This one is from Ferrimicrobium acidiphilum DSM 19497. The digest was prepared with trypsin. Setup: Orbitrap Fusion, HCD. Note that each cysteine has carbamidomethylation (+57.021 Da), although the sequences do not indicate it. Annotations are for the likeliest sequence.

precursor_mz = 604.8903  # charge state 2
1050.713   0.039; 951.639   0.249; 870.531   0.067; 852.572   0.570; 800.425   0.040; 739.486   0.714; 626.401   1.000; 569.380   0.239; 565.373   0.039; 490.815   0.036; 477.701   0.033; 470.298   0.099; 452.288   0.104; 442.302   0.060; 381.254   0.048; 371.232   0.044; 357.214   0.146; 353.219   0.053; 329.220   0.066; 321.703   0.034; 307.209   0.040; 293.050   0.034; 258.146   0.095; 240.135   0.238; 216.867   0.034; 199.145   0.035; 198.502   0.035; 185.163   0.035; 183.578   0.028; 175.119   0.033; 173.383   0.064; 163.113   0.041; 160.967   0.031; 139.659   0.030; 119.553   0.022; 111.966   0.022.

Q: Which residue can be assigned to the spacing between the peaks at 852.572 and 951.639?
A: Observed 99.067, residue mass 99.068, matched to valine (V).

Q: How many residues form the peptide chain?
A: Peptide length = 12 residues.

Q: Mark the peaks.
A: 175.119 = y1 | 569.380 = y5 | 626.401 = y6 | 739.486 = y7 | 852.572 = y8 | 951.639 = y9 | 1050.713 = y10 | 258.146 = b3 | 357.214 = b4 | 470.298 = b5 | 240.135 = b3-H2O | 452.288 = b5-H2O | 565.373 = b6-H2O | 329.220 = a4 | 442.302 = a5 | 199.145 = internal VV | 381.254 = internal LLGP

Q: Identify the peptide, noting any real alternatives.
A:
* ASVVLLGPILAR (99%)

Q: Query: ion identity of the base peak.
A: m/z 626.401: y6, the last 6 residues (GPILAR), charge 1+.

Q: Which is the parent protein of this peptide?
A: UDP-N-acetylglucosamine 1-carboxyvinyltransferase (murA, A0A0D8FW83), residues 96 to 107.

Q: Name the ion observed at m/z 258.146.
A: That peak, m/z 258.146, is b3: the first 3 residues (ASV), charge 1+.

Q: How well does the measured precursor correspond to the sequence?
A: The calculated m/z equals 604.8899; accordingly, the error equals +0.7 ppm.